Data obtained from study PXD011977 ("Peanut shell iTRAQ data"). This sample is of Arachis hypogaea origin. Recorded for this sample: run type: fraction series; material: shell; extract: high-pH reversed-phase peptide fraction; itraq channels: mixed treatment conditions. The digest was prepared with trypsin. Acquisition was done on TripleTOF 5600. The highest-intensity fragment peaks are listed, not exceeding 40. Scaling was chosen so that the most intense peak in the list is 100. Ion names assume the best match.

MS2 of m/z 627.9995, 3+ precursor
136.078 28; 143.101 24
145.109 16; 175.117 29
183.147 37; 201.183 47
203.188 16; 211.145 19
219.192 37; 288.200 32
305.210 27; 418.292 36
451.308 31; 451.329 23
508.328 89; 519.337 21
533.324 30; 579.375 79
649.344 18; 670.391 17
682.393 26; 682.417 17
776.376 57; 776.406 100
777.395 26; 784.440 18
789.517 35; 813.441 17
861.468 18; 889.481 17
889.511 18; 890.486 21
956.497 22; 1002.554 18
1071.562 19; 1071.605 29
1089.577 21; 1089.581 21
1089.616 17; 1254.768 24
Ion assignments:
- y1 +R, 175.12
- y2 +I, 288.20
- y6, 670.39
- y7 +N, 784.44
- y9 +GD, 956.50
- b2 +[iTRAQ8plex]-TL, 519.34
- b3 +Y, 682.42
- b4 +M, 813.44
- Y immonium, 136.08
- cleaved tag, 305.21
What it could be:
* [iTRAQ8plex]-TLYMIGDNPAVDIR	firm
Modified residues: an iTRAQ 8-plex tag on the N-terminus
Explained intensity: 19%
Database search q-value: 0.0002
Neutral mass: 1880.977 Da